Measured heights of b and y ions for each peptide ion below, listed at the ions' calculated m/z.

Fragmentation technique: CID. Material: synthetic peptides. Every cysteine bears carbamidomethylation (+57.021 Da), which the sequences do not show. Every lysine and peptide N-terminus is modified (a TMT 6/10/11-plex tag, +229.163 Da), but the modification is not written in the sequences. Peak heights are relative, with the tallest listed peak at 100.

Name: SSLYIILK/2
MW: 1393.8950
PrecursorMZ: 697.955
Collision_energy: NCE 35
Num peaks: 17
317.202 10 b1
358.268 3 y4++
376.276 80 y1
404.234 15 b2
489.360 66 y2
496.341 2 y6++
517.318 33 b3
539.857 2 y7++
602.444 53 y3
680.382 100 b4
715.528 39 y4
793.466 57 b5
878.591 40 y5
906.550 40 b6
991.675 14 y6
1019.634 41 b7
1078.707 13 y7

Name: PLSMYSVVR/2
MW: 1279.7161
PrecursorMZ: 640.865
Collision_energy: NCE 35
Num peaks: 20
230.648 83 y4++
274.187 5 y2
312.179 1 y5++
327.223 3 b1
373.256 14 y3
377.699 2 y6++
421.215 3 y7++
440.307 50 b2
460.288 15 y4
477.758 3 y8++
527.339 44 b3
623.351 70 y5
658.380 57 b4
754.392 29 y6
821.443 43 b5
841.424 99 y7
908.475 93 b6
954.508 32 y8
1007.543 73 b7
1106.612 100 b8

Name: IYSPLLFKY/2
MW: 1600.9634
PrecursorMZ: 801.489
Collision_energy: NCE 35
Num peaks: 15
343.254 39 b1
505.318 7 y6++
506.318 41 b2
539.339 26 y2
593.350 54 b3
686.407 40 y3
690.402 2 b4
710.952 86 b8++
803.486 12 b5
912.576 7 y5
916.570 32 b6
1009.628 100 y6
1063.639 19 b7
1096.660 60 y7
1259.724 96 y8

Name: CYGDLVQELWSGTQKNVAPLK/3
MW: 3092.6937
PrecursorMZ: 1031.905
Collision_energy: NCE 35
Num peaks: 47
376.276 22 y1
390.201 8 b1
489.360 5 y2
553.264 6 b2
586.413 73 y3
610.286 4 b3
614.413 9 y7++
657.450 44 y4
678.442 5 y8++
725.313 80 b4
728.966 6 y9++
756.518 12 y5
757.477 26 y10++
800.993 32 y11++
838.397 31 b5
870.561 21 y6
894.033 28 y12++
937.465 39 b6
950.575 18 y13++
1015.096 9 y14++
1065.524 18 b7
1079.125 25 y15++
1112.577 14 b15++
1128.659 18 y16++
1169.599 52 b16++
1185.202 77 y17++
1194.566 28 b8
1219.133 43 b17++
1227.819 10 y7
1242.715 6 y18++
1254.651 100 b18++
1271.226 7 y19++
1303.178 2 b19++
1307.650 25 b9
1352.757 20 y20++
1355.877 4 y8
1359.720 19 b20++
1456.925 3 y9
1493.730 10 b10
1513.947 8 y10
1580.762 5 b11
1600.979 9 y11
1637.783 1 b12
1738.831 2 b13
1787.058 5 y12
1866.889 2 b14
1900.142 1 y13

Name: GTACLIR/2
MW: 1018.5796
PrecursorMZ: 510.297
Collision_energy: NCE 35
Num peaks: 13
175.119 40 y1
287.192 5 b1
288.203 4 y2
367.205 2 y6++
388.239 6 b2
401.287 4 y3
459.276 11 b3
561.318 5 y4
619.307 47 b4
632.355 9 y5
732.391 100 b5
733.403 48 y6
845.475 71 b6